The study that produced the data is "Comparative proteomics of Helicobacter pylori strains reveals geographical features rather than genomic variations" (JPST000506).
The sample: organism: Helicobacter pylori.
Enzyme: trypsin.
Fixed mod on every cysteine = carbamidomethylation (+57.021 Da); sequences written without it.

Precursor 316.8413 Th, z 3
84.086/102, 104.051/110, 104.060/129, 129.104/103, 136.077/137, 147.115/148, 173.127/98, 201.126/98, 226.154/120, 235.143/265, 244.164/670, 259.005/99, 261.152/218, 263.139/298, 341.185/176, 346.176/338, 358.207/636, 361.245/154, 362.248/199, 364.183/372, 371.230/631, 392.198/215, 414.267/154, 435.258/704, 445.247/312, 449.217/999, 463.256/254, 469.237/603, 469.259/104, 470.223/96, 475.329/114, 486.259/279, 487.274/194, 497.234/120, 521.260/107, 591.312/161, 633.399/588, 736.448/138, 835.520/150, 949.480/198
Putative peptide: VYTVQNPK [99%]
Monoisotopic mass: 947.5076 Da
Precursor mass error: -5.9 ppm
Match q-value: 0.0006
Species: Helicobacter pylori
Observed mass: 947.502 Da
Order not fixed by the main ion series: V1-Y2
Interpreted peaks: 147.115 = y1, 244.164 = y2, 358.207 = y3, 486.259 = y4, 263.139 = b2, 364.183 = b3, 463.256 = b4, 591.312 = b5, 226.154 = y2-H2O, 341.185 = y3-NH3, 469.237 = y4-NH3, 346.176 = b3-H2O, 445.247 = b4-H2O, 235.143 = a2, 435.258 = a4, 136.077 = Imm-Y